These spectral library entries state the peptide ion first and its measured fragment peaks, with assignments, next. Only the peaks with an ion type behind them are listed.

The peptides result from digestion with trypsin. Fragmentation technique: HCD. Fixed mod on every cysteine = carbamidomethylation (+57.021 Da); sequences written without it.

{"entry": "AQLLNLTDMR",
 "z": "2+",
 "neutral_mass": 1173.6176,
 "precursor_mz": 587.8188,
 "mass_to_charge": [172.108, 175.119, 183.077, 200.103, 306.160, 313.189, 366.177, 522.237, 635.320, 749.363, 862.446, 975.529],
 "i": [6, 23, 35, 100, 52, 24, 6, 10, 14, 50, 63, 51],
 "ann": ["a2", "y1", "b2-NH3", "b2", "y2", "b3", "y6-H2O^2+", "y4", "y5", "y6", "y7", "y8"]}
P(correct): 99%

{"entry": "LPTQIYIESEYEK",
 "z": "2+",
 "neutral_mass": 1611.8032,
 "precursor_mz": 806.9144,
 "mass_to_charge": [171.114, 183.150, 199.108, 211.145, 212.105, 230.114, 243.133, 258.146, 276.155, 293.113, 309.158, 312.195, 327.168, 343.198, 412.254, 422.238, 439.220, 440.255, 568.266, 603.314, 655.298, 716.393, 741.867, 750.371, 784.333, 897.421, 1060.483, 1173.581, 1301.617, 1402.667],
 "i": [16, 23, 10, 21, 10, 21, 7, 11, 9, 7, 17, 9, 38, 9, 9, 7, 17, 39, 9, 7, 27, 10, 10, 25, 32, 44, 100, 52, 21, 30],
 "ann": ["int(PT-CO)", "a2", "int(PT)", "b2", "int(TQ-H2O)", "int(TQ)", "int(IE)", "y2-H2O", "y2", "int(EY)", "int(PTQ-H2O)", "b3", "int(PTQ)", "int(TQI)", "a4", "b4-H2O", "y3", "b4", "y4", "int(PTQIY)", "y5", "b6", "y12-NH3^2+", "y12^2+", "y6", "y7", "y8", "y9", "y10", "y11"]}
P(correct): 99%

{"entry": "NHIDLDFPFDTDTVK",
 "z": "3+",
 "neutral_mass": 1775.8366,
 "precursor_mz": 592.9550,
 "mass_to_charge": [252.110, 365.196, 461.730, 480.220, 678.338, 708.333, 825.403, 922.449, 923.446],
 "i": [55, 44, 36, 52, 58, 100, 59, 41, 45],
 "ann": ["b2", "b3", "y8^2+", "b4", "y6", "b6", "y7", "y8", "y8 M+1"]}
P(correct): 99%